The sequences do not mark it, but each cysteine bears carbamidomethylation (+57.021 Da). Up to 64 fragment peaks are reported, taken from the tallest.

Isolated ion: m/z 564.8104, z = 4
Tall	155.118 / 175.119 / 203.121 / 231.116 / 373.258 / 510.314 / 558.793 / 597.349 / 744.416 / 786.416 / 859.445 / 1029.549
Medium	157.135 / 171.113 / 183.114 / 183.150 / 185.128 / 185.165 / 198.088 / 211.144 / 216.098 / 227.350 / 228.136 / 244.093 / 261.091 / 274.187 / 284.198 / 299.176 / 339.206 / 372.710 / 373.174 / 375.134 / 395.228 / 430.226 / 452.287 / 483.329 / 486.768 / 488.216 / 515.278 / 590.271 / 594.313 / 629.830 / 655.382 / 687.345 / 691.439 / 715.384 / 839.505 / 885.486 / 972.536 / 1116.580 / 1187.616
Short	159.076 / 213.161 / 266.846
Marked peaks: 157.14 = internal LA-CO, 159.08 = internal AS, 171.11 = internal AV, 175.12 = y1, 185.13 = internal LA, 185.17 = internal VL-CO, 198.09 = internal ASG-H2O, 203.12 = a2, 213.16 = internal VL, 216.10 = internal ASG, 228.14 = internal NL, 231.12 = b2, 244.09 = internal EN, 261.09 = internal ME, 274.19 = y2, 284.20 = internal AVL, 299.18 = y5^2, 372.71 = y6^2, 373.17 = internal SGLD, 373.26 = y3, 375.13 = internal MEN, 430.23 = y7^2, 486.77 = y8^2, 488.22 = internal MENL, 510.31 = y4, 515.28 = y9^2, 558.79 = y10^2, 594.31 = y11^2, 597.35 = y5, 629.83 = y12^2, 715.38 = b6, 744.42 = y6, 786.42 = b7, 859.45 = y7, 885.49 = b8, 972.54 = y8, 1029.55 = y9, 1116.58 = y10, 1187.62 = y11
Ranked matches:
#1 VMENLKAVLAASGLDFSHVVR	almost certain, 99%
PTMs: none; Formula: C100H166N28O29S; Monoisotopic mass: 2255.2096 Da; Precursor error: +1.3 ppm; Cleavages seen: 16 of 20

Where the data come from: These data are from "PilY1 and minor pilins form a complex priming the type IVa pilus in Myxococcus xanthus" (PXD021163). The sample was taken from Myxococcus xanthus DK 1622. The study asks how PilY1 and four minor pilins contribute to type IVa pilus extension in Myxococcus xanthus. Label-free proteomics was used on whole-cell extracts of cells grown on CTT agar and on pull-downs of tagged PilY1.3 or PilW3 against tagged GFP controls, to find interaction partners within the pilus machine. Sample details: strain: DK1622 derivative. Protease: trypsin. MS instrument: Q Exactive.